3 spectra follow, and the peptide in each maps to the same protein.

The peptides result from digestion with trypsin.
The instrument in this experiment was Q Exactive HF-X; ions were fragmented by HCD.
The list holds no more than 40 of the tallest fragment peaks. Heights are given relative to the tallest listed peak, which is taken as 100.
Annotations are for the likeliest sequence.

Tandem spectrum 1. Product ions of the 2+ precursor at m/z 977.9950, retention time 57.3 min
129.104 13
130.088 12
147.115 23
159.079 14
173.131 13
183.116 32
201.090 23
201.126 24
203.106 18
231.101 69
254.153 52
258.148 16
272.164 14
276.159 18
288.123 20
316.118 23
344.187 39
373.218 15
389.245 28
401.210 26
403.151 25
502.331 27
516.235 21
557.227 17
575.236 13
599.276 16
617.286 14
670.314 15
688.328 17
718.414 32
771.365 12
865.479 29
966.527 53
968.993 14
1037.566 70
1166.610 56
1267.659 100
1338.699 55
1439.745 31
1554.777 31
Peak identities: y1 = 147.115 | y2 = 276.159 | y3 = 389.245 | y4 = 502.331 | y6 = 718.414 | y7 = 865.479 | y8 = 966.527 | y9 = 1037.566 | y10 = 1166.610 | y11 = 1267.659 | y12 = 1338.699 | y13 = 1439.745 | y14 = 1554.777 | b2 = 201.126 | b3 = 272.164 | b4 = 401.210 | b5 = 516.235 | b6 = 617.286 | b7 = 688.328 | y1-H2O = 129.104 | y1-NH3 = 130.088 | y2-H2O = 258.148 | b2-H2O = 183.116 | b3-H2O = 254.153 | b6-H2O = 599.276 | b7-H2O = 670.314 | b8-H2O = 771.365 | a2 = 173.131 | prec-H2O²⁺ = 968.993 | SA internal = 159.079 | AE internal = 201.090 | TE-CO internal = 203.106 | TE internal = 231.101 | SAE internal = 288.123 | AED internal = 316.118 | SAED internal = 403.151
Best match: LSAEDTATEATFSELLEK
Confidence: near certain, 99%

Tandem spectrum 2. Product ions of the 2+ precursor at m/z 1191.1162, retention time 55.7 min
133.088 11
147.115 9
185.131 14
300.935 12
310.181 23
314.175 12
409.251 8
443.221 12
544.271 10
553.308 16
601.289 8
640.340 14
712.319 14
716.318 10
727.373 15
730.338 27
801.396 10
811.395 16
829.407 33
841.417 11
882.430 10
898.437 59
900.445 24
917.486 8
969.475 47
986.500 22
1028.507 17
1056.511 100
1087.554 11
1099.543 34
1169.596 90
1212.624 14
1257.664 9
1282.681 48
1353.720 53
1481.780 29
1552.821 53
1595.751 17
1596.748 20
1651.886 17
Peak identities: y1 = 147.115 | y2 = 310.181 | y3 = 409.251 | y5 = 553.308 | y6 = 640.340 | y7 = 727.373 | y8 = 841.417 | y9 = 898.437 | y10 = 969.475 | y11 = 1056.511 | y12 = 1169.596 | y13 = 1282.681 | y14 = 1353.720 | y15 = 1481.780 | y16 = 1552.821 | y17 = 1651.886 | b2 = 185.131 | b3 = 314.175 | b4 = 443.221 | b5 = 544.271 | b6 = 601.289 | b7 = 730.338 | b8 = 829.407 | b9 = 900.445 | b10 = 1028.507 | b11 = 1099.543 | b12 = 1212.624 | b7-H2O = 712.319 | b8-H2O = 811.395 | b9-H2O = 882.430
Best match: LAEETGEVAQAILSAGNSSGSVYK
Confidence: near certain, 99%

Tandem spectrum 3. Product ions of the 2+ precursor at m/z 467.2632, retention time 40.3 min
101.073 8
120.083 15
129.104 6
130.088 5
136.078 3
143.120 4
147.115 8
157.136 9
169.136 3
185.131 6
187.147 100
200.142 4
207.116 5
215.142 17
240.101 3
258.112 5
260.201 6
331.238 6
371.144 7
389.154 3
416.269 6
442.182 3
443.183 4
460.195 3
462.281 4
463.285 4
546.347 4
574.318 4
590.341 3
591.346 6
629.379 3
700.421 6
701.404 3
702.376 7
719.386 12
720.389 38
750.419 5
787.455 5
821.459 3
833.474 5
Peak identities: y1 = 147.115 | y2 = 260.201 | y3 = 331.238 | y4 = 462.281 | y5 = 590.341 | y6 = 719.386 | b2 = 215.142 | y1-H2O = 129.104 | y1-NH3 = 130.088 | a2 = 187.147 | AL-CO internal = 157.136 | AL internal = 185.131 | EQ-H2O internal = 240.101 | EQ internal = 258.112 | EQM-H2O internal = 371.144 | EQM internal = 389.154 | EQMA internal = 460.195 | imm(Q) = 101.073
Best match: TLEQMALK
Confidence: near certain, 99%

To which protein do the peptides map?
Uncharacterized protein (BTBSAS_50128, A0A1D2KK11, Brochothrix thermosphacta).

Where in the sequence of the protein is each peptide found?
TLEQMALK (18-25), LAEETGEVAQAILSAGNSSGSVYK (26-49), LSAEDTATEATFSELLEK (74-91).

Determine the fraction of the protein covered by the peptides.
48% (50 of 105 residues).